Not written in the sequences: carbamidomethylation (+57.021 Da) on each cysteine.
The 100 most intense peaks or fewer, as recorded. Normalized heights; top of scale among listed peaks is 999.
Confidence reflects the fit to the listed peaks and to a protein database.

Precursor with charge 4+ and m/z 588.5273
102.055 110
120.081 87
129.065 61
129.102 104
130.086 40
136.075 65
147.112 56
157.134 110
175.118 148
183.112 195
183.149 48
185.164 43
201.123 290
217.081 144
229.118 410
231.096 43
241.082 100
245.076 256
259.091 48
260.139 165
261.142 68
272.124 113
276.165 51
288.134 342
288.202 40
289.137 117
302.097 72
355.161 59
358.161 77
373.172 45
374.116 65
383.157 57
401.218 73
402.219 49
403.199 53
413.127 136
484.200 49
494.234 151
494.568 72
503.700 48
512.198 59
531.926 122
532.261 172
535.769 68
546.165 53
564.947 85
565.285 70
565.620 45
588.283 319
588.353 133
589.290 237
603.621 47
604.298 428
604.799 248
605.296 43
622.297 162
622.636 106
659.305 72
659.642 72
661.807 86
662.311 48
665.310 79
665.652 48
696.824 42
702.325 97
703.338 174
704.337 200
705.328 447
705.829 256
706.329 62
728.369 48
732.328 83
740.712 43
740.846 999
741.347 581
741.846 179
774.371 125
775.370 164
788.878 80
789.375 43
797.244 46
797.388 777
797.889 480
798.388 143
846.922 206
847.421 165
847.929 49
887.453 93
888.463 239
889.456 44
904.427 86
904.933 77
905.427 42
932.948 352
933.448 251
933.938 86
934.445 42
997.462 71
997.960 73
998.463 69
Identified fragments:
102.055  imm(E)
175.118  y1
201.123  a2
217.081  internal DE-28
229.118  b2
231.096  internal EE-28
241.082  internal EE-18
245.076  internal DE
259.091  internal EE
272.124  internal GDV
302.097  internal EGD
358.161  b3
374.116  internal DEE
403.199  y10^3+
494.234  y13^3+
494.568  y13^3+ isotope
531.926  y14^3+
532.261  y14^3+ isotope
535.769  y9^2+
564.947  y15^3+
565.285  y15^3+ isotope
565.620  y15^3+ 2nd isotope
604.298  y10^2+
604.799  y10^2+ isotope
605.296  y10^2+ 2nd isotope
622.297  y17^3+
622.636  y17^3+ isotope
661.807  y11^2+
662.311  y11^2+ isotope
665.310  y18^3+
696.824  y12-17^2+
705.328  y12^2+
705.829  y12^2+ isotope
706.329  y12^2+ 2nd isotope
728.369  y6
732.328  y13-17^2+
740.846  y13^2+
741.347  y13^2+ isotope
741.846  y13^2+ 2nd isotope
788.878  y14-17^2+
789.375  y14-17^2+ isotope
797.388  y14^2+
797.889  y14^2+ isotope
798.388  y14^2+ 2nd isotope
846.922  y15^2+
847.421  y15^2+ isotope
847.929  y15^2+ 2nd isotope
904.427  y16^2+
904.933  y16^2+ isotope
905.427  y16^2+ 2nd isotope
932.948  y17^2+
933.448  y17^2+ isotope
997.462  y18^2+
997.960  y18^2+ isotope
998.463  y18^2+ 2nd isotope
Rank 1: LDEEGDVLASDHADRPQAQER
Posterior probability: 99%
Molecular formula: C95H151N31O39
Bonds covered: 13 of 20
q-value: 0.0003

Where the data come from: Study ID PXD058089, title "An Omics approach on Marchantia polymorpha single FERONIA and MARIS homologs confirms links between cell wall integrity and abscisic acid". Sample species: Marchantia polymorpha. Recorded for this sample: run type: fraction series; material: thallus with rhizoids; pooled conditions: Tak-1, Tak-2, Mpfer-1, Mpmri-1; extract: strong cation exchange fractionation; fraction: SCX fraction 6. Proteins were cut into peptides with trypsin. Fragmentation was carried out by HCD, with Q Exactive Plus as the instrument.